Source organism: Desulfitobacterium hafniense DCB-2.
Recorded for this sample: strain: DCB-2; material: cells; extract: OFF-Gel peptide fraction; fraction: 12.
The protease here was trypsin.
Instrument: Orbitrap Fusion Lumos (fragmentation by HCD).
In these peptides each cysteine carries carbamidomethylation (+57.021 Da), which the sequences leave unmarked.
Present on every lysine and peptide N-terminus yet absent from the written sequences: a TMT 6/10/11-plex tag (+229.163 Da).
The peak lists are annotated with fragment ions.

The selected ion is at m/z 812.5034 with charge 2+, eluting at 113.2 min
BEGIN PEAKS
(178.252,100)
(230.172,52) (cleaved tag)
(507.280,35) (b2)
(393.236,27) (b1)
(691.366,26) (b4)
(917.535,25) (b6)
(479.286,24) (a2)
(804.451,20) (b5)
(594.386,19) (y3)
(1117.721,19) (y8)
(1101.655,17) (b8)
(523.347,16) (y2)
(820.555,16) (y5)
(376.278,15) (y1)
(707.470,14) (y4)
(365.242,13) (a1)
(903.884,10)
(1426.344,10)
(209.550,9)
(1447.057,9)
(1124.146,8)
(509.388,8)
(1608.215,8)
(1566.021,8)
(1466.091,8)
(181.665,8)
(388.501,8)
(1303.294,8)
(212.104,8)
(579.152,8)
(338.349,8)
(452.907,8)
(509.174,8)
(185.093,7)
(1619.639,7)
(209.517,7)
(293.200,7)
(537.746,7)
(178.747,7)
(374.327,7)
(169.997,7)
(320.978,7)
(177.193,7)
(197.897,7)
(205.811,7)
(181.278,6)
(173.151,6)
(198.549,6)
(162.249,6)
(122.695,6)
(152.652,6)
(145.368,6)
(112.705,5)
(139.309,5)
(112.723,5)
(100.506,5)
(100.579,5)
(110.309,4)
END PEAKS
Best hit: YNPSIILAFK
Assignment confidence: 0.99
Also possible: none
Modifications: only the fixed ones | Formula: C73[13C]8H128N14[15N]2O18 | Precursor mass error: +7.4 ppm | Intensity explained: 46% | Protein match: Transcriptional regulator, XRE family (Dhaf_0094, B8FY58) | Species: Desulfitobacterium hafniense